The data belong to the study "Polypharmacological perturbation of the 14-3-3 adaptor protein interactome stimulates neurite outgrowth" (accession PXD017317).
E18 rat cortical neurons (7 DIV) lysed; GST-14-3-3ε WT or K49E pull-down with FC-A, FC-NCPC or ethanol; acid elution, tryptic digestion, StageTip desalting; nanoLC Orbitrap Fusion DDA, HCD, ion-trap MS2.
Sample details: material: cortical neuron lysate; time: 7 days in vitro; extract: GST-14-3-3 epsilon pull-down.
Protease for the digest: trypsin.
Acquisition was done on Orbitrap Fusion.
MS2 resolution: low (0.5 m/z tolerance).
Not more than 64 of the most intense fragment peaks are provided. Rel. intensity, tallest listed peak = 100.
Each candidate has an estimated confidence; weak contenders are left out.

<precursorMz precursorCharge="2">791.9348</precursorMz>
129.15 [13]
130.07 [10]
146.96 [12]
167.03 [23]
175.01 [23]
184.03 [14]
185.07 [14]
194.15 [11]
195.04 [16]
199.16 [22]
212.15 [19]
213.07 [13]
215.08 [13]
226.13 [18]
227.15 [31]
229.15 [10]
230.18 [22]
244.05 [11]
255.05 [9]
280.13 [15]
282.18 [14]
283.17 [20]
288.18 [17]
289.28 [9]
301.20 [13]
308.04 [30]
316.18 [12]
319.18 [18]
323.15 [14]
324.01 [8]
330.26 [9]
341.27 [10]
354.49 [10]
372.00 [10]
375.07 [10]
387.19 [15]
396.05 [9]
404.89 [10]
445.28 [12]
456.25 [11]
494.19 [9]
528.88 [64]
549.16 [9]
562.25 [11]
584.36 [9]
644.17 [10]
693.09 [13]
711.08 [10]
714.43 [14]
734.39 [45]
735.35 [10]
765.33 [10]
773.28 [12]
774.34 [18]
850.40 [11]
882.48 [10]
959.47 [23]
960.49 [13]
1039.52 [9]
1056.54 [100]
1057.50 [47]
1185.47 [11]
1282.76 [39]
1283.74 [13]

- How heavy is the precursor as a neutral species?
  Multiplying (m/z − 1.00728) by 2 gives a neutral mass of 1581.855 Da.

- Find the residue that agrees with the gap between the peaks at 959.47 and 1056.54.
  The gap is 97.07, which matches proline (P), residue mass 97.05.

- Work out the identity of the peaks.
  y1 175.01
y3 387.19
y6 734.39
y8 959.47
y9 1056.54
y9 2+ 528.88
y10 1185.47
y11 1282.76
b2 230.18
b3 301.20
y4-H2O 456.25
y9-NH3 1039.52
b3-H2O 283.17
y6 isotope 735.35
y8 isotope 960.49
y9 isotope 1057.50
y11 isotope 1283.74

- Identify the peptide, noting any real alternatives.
    QTAPEPPKPYSLVR, very high, 99%

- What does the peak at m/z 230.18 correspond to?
  What appears at m/z 230.18 is b2, namely the first 2 residues (QT), charge 1+.

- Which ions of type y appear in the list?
  y1, y3, y6, y8, y9, y10 and y11.

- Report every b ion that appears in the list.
  b2 and b3.